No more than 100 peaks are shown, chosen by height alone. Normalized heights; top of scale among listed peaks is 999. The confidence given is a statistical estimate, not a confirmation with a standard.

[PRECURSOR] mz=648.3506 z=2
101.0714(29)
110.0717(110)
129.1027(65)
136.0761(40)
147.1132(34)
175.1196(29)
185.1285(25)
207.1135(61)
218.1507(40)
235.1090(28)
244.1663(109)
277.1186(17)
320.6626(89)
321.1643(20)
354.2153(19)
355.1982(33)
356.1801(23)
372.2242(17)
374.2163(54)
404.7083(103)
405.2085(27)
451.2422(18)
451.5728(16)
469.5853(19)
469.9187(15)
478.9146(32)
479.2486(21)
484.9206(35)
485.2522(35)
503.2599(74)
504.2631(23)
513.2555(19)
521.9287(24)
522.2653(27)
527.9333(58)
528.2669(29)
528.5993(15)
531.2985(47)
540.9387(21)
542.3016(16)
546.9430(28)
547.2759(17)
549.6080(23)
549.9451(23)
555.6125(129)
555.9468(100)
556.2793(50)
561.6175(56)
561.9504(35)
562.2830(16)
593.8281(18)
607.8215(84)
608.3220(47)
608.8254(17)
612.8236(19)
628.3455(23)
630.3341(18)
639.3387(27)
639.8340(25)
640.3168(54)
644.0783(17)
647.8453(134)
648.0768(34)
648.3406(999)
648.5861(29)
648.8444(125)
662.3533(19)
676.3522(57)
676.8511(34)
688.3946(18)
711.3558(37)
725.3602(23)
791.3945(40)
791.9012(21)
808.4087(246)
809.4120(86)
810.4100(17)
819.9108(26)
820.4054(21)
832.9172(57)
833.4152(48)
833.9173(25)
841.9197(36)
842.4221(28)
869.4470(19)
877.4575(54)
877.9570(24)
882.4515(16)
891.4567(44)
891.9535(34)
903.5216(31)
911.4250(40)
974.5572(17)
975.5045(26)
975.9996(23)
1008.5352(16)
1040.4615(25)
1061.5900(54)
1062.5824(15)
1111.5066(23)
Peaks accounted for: 147.1132 is y1+ +K, 218.1507 is y2+ +A, 688.3946 is y6+, 903.5216 is y8+ +SK, 974.5572 is y9+ +A, 1061.5900 is y10+ +S, 531.2985 is y10++, 612.8236 is y11++ +Y, 235.1090 is b2+ +AY, 129.1027 is y1-H2O+, 207.1135 is a2+, 639.3387 is precursor-H2O++, 136.0761 is immonium Y
Ranking:
1) AYSASKDILEAK - 0.90
Mods: none
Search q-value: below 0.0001
Protein match: Arginase (MMP1585, Q6LWW9)
Protein positions: 87-98
Taxon: Methanococcus maripaludis
Order taken from the database: S5-K6, D7-E10
Likely co-fragmented peptide: ARTALDRDALMHTETVPAHEAAGR [z=4] - 175.1196 is y1+, 374.2163 is y4+, 503.2599 is y5+, 628.3455 is b6+, 640.3168 is y6+, 711.3558 is y7+, 808.4087 is y8+

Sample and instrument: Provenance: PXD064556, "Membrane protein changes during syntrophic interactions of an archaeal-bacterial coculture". Organisms in this study: Nitratidesulfovibrio vulgaris str. Hildenborough and Methanococcus maripaludis S2. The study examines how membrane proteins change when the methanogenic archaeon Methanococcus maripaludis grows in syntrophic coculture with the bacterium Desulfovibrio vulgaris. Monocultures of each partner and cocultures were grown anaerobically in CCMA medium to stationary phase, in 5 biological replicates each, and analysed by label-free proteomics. The sample: material: whole cells; medium: CCMA medium, anaerobic, 37 °C; time: stationary phase. Proteins were proteolysed with trypsin. Note that the data were acquired on Orbitrap Exploris 480 with HCD fragmentation.